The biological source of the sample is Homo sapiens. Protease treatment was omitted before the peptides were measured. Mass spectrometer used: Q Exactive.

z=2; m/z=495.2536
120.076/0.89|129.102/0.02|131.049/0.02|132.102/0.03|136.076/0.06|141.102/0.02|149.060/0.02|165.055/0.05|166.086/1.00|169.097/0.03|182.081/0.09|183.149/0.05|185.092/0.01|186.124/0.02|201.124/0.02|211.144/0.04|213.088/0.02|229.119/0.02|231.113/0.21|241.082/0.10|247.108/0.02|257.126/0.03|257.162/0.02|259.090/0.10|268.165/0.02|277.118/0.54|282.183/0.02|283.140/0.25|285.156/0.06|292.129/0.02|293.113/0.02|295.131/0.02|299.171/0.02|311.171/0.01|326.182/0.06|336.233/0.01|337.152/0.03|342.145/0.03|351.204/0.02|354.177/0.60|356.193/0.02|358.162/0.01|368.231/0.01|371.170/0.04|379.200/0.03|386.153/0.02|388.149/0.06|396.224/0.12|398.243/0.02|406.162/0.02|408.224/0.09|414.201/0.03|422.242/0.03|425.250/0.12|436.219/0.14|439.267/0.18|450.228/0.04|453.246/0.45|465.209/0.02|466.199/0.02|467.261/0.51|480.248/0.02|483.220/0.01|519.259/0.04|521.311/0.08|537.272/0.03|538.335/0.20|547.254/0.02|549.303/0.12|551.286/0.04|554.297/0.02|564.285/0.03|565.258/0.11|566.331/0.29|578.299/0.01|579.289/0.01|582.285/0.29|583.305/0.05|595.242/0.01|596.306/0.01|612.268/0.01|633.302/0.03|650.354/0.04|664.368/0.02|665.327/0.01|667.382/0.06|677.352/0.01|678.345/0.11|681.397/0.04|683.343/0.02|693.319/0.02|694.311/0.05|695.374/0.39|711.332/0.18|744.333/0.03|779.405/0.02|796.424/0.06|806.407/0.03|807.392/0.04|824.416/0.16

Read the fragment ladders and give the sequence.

The precursor at m/z 495.2536, charge 2+, has a neutral mass of 988.493 Da.

b-ion ladder, read starting at the N-terminus, from a single proton (1.007):
b2 211.144: +210.137 = possibly L/I + P (order not shown)
b3 282.183: +71.039 = A
b4 396.224: +114.041 = N
b5 467.261: +71.037 = A
b6 566.331: +99.070 = V
b7 695.374: +129.043 = E
b8 824.416: +129.042 = E
What remains between the final b ion and the whole peptide (MH+, less water)? 147.07 = F

The steps fix {210.137}ANAVEEF, where a mass stands for residues that they leave open.

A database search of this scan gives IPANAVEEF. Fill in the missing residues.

- IP: calculated 210.137, observed 210.137
The whole peptide comes to 988.487 Da, against 988.493 measured.

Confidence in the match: 0.99
Annotated peaks: {"y1": 166.086, "y2": 295.131, "b2": 211.144, "b3": 282.183, "b4": 396.224, "b5": 467.261, "b6": 566.331, "b7": 695.374, "b8": 824.416, "y2-H2O": 277.118, "y3-H2O": 406.162, "b4-NH3": 379.200, "b6-NH3": 549.303, "b7-NH3": 678.345, "b8-H2O": 806.407, "b8-NH3": 807.392, "a2": 183.149, "a4": 368.231, "a5": 439.267, "a6": 538.335, "a7": 667.382, "a8": 796.424, "int. ANA": 257.126, "int. PAN": 283.140, "int. NAV": 285.156, "int. PANA": 354.177, "int. ANAV": 356.193, "int. VEE": 358.162, "int. NAVE": 414.201, "int. PANAV": 453.246, "int. PANAVE": 582.285}